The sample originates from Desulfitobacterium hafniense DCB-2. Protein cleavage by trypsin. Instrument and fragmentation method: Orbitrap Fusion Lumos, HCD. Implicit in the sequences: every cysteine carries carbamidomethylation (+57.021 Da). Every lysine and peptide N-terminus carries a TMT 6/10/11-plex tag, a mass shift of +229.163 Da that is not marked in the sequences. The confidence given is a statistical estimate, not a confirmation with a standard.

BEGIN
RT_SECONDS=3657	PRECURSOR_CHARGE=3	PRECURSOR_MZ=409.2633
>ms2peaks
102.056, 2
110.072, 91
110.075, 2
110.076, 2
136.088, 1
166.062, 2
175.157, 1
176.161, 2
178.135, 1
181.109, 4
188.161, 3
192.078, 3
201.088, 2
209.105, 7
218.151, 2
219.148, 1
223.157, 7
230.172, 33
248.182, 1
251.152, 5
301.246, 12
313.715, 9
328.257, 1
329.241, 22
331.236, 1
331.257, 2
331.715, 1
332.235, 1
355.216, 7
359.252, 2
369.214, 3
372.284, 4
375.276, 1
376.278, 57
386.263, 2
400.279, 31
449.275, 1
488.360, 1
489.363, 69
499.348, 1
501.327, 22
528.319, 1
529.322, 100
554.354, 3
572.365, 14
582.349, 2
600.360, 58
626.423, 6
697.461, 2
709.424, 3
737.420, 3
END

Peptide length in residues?
A total of 7 residues.

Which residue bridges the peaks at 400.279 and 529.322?
With a residue mass of 129.043, glutamine (Q) with deamidation matches the gap of 129.043.

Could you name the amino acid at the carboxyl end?
Lysine (K).

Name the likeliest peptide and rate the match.
VAQ[Deamidated]AHLK
Match confidence: 0.99

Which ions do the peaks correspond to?
immonium H (110.072) | AH-28 internal (181.109) | AQ[Deamidated] internal (201.088) | AH internal (209.105) | HL-28 internal (223.157) | tag ion (230.172) | HL internal (251.152) | a1 (301.246) | y3(2+) (313.715) | b1 (329.241) | y1-17 (359.252) | b5(2+) (369.214) | a2 (372.284) | y1 (376.278) | b2 (400.279) | y6(2+) (449.275) | y2 (489.363) | a3 (501.327) | b3 (529.322) | a4 (572.365) | b4-18 (582.349) | b4 (600.360) | y3 (626.423) | y4 (697.461) | a5 (709.424) | b5 (737.420)